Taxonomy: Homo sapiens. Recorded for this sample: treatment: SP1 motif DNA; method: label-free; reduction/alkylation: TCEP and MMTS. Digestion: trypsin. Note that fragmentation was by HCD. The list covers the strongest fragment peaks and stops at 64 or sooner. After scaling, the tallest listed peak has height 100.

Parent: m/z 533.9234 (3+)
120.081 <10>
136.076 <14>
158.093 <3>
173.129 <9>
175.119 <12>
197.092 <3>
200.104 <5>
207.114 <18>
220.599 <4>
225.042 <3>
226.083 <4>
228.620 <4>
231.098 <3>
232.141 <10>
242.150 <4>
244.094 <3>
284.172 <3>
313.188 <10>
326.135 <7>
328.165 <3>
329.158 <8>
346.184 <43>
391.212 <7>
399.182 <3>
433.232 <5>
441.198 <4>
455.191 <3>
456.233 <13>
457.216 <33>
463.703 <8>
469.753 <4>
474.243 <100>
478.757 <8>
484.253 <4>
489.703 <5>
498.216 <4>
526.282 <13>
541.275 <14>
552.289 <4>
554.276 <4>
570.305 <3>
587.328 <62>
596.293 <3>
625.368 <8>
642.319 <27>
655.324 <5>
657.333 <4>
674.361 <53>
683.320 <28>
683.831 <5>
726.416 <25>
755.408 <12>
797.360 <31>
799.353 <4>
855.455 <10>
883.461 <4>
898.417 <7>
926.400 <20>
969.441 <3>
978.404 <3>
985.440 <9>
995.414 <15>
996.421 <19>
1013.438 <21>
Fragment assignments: 175.119 is y(1); 232.141 is y(2); 346.184 is y(3); 474.243 is y(4); 587.328 is y(5); 674.361 is y(6); 391.212 is b(3); 554.276 is b(4); 683.320 is b(5); 797.360 is b(6); 399.182 is b(6)^2; 926.400 is b(7); 463.703 is b(7)^2; 1013.438 is b(8); 158.093 is y(1)-NH3; 329.158 is y(3)-NH3; 456.233 is y(4)-H2O; 457.216 is y(4)-NH3; 570.305 is y(5)-NH3; 657.333 is y(6)-NH3; 455.191 is b(7)-NH3^2; 995.414 is b(8)-H2O; 996.421 is b(8)-NH3; 498.216 is b(8)-H2O^2; 207.114 is a(2); 526.282 is a(4); 655.324 is a(5); 985.440 is a(8); 226.083 is internal-EN-H2O; 242.150 is internal-LQ; 244.094 is internal-EN; 120.081 is imm(F); 136.076 is imm(Y)
Best hit: SFRYENESLQNGR
Est. probability: 0.99
Next best: none
Modifications: none | Molecular formula: C67H102N22O24 | Matched intensity: 73% | Source protein: Proliferation marker protein Ki-67 (MKI67, P46013) | Taxon: Homo sapiens | Measured neutral mass: 1598.748 Da